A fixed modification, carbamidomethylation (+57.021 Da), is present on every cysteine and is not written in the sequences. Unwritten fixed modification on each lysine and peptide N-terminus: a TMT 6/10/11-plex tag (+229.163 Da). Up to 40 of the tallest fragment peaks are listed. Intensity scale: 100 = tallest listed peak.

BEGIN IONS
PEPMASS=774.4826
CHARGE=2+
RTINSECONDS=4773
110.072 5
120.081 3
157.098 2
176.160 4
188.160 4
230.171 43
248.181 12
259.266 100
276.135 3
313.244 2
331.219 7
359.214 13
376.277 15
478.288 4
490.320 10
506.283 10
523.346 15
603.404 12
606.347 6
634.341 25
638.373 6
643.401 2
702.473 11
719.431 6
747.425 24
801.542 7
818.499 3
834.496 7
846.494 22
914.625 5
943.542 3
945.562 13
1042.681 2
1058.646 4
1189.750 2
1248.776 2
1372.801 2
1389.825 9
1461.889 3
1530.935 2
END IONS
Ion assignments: tag ion at 230.171, b3 at 634.341, b4 at 747.425, b5 at 846.494, y1 at 376.277, b1 at 359.214, b6 at 945.562, y3 at 603.404, y4 at 702.473, b2 at 506.283, y2 at 490.320, y5 at 801.542, a1 at 331.219, a3 at 606.347, a4 at 719.431, y6 at 914.625, a2 at 478.288, b7 at 1058.646, a5 at 818.499, F immonium at 120.081, int(FQ) at 276.135, y8 at 1189.750, y7 at 1042.681
Candidate: EFQLVVLNK (0.99)
Formula: C67[13C]8H124N14[15N]2O18
Error: +1.2 ppm
Matched intensity: 58%
Cleavages seen: 8 of 8
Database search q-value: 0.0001
Precursor neutral mass: 1546.951 Da
Order taken from the database: none

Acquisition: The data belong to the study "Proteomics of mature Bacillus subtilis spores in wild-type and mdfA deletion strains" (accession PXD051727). Taxon: Bacillus subtilis PY79. Experimental condition: strain: PY79; material: mature spores; extract: high pH reversed-phase peptide fraction; fraction: 6. The protein sample was treated with trypsin for digestion. Instrument for these spectra: Orbitrap Fusion.